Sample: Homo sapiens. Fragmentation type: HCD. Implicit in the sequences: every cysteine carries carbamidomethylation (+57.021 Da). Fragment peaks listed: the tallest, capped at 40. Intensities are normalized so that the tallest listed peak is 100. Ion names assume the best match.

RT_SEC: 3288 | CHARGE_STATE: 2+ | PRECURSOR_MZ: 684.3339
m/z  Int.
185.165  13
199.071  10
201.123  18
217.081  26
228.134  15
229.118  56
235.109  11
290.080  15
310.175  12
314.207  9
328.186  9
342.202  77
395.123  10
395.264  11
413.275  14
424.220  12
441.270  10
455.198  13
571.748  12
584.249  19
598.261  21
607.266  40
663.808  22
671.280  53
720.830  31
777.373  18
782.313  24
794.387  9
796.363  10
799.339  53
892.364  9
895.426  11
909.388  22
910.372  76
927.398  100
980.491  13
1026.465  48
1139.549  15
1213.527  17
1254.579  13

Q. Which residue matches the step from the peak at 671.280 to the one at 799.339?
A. A gap of 128.059 fits glutamine (Q), residue mass 128.059.

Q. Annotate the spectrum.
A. a2 at 201.123; int VQ at 228.134; b2 at 229.118; y2 at 310.175; a3 at 314.207; int DLV at 328.186; b3 at 342.202; a4 at 413.275; y3 at 424.220; b4 at 441.270; y7-H2O++ at 455.198; y4 at 584.249; y5 at 671.280; y6-NH3 at 782.313; y6 at 799.339; y7-H2O at 909.388; y7-NH3 at 910.372; y7 at 927.398; y8 at 1026.465; y9 at 1139.549; y10 at 1254.579

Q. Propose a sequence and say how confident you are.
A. LDLVQQSCNYK
P(correct): 0.99

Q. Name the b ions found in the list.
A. b2, b3 and b4.